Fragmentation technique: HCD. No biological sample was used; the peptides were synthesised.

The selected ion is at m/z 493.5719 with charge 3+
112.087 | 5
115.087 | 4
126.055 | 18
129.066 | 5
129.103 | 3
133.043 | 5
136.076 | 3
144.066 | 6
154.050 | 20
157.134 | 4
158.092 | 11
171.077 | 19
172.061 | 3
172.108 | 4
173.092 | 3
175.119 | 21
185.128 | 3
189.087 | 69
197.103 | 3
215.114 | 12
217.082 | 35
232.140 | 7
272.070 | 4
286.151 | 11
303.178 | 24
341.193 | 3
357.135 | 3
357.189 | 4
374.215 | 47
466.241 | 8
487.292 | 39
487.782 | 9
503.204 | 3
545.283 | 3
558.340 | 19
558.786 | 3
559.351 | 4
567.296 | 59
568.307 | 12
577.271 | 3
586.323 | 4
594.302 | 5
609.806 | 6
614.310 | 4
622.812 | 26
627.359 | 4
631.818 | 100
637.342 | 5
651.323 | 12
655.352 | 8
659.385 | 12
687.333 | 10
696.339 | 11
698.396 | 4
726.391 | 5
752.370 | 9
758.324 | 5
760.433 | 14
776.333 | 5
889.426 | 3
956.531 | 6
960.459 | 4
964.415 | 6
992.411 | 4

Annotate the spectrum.
175.119: y1 +R, 232.140: y2 +G, 303.178: y3 +A, 374.215: y4 +A, 558.340: y6 +AL, 659.385: y7 +T, 760.433: y8 +T, 567.296: y11²⁺ +C[Carbamidomethyl]GR, 631.818: y12²⁺ +E, 696.339: y13²⁺ +E, 217.082: b2 +SE, 992.411: b9, 158.092: y1-NH3, 215.114: y2-NH3, 286.151: y3-NH3, 357.189: y4-NH3, 956.531: y10-NH3, 558.786: y11-NH3²⁺, 622.812: y12-H2O²⁺, 687.333: y13-H2O²⁺, 189.087: a2, 964.415: a9, 129.066: internal AG, 157.134: internal AL-CO, 173.092: internal TA, 185.128: internal AL, 503.204: internal EC[Carbamidomethyl]GR, 112.087: immonium R-NH3, 133.043: immonium C(cam)

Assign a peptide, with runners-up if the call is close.
SEEC[Carbamidomethyl]GRTTALAAGR [99%]

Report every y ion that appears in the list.
y1, y2, y3, y4, y6, y7, y8, y11, y12 and y13.